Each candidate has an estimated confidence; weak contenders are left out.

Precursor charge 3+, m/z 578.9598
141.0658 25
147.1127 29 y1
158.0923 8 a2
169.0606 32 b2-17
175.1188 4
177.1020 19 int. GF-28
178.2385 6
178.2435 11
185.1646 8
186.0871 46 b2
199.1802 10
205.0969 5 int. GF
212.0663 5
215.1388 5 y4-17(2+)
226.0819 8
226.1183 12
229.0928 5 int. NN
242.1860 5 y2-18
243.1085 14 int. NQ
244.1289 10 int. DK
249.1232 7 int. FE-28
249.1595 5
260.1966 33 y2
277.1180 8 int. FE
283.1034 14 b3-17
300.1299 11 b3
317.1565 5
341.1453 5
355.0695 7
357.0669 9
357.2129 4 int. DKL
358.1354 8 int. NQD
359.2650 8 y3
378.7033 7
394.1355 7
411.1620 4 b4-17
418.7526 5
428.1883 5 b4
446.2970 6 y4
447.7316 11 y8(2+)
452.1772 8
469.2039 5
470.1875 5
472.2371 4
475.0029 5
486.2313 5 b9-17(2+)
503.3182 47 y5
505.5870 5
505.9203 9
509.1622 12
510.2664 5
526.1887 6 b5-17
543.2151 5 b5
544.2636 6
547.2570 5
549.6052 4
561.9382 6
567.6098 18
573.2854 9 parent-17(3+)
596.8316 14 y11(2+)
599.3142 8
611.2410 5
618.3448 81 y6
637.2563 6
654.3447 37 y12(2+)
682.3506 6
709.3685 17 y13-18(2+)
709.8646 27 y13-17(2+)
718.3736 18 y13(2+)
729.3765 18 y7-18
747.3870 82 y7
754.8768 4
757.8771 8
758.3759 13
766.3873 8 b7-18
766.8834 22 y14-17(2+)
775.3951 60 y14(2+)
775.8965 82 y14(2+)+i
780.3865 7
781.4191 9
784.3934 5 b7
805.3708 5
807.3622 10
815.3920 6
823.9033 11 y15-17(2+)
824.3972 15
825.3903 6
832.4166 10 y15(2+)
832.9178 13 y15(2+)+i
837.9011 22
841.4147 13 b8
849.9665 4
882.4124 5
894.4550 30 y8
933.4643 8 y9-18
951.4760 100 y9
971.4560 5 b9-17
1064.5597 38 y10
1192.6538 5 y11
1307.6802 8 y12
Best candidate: ANNQDKLGFEDGSVLK (0.99)
Modified residues: none | Elemental formula: C74H119N21O27 | Matched intensity: 74% | Bond coverage: 15 of 15 | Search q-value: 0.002 | Source protein: Ubiquitin carboxyl-terminal hydrolase isozyme L1 (UCHL1, P09936) | Protein positions: 100-115 | Species: Homo sapiens | Measured neutral mass: 1733.858 Da | Order not fixed by the main ion series: none

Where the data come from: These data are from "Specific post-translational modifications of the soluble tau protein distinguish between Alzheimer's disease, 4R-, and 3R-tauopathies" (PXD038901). This sample is of Homo sapiens origin. Recorded for this sample: material: post mortem brain cortex. The peptides come from proteins digested with trypsin. Run on Orbitrap Fusion Lumos, fragmented with HCD.